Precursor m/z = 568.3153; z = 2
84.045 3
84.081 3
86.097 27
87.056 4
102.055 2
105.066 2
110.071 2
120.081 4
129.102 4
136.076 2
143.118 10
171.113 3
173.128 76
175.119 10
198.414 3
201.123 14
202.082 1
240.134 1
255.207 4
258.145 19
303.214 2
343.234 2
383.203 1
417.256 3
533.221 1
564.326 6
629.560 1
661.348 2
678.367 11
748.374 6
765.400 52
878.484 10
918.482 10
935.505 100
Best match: SIGLSNFNKR, probability 99%
Elemental formula: C49H82N16O15
Monoisotopic mass: 1134.6146 Da
Matched intensity: 93%
Backbone bonds with an ion: 8 of 9
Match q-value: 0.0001
Protein's organism: Schistosoma mansoni
Stretches of unproven order: S1-I2
Peak annotations: 935.51 = y8, 173.13 = a2, 765.40 = y6, 86.10 = imm(L/I), 258.15 = b3, 201.12 = b2, 678.37 = y5, 918.48 = y8-NH3, 143.12 = int. IG-CO, 175.12 = y1, 878.48 = y7, 564.33 = y4, 748.37 = y6-NH3, 87.06 = imm(N), 120.08 = imm(F), 417.26 = y3, 84.08 = imm(K-NH3), 171.11 = int. IG, 303.21 = y2, 383.20 = y6^2, 240.13 = b3-H2O, 202.08 = int. SN

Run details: The sample was taken from Schistosoma mansoni. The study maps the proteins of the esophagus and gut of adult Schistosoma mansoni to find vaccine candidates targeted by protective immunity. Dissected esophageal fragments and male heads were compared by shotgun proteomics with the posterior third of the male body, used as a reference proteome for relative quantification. Sample conditions: material: esophageal fragment; time: adult, 45 days after mouse infection. Peptides were produced with trypsin as the protease.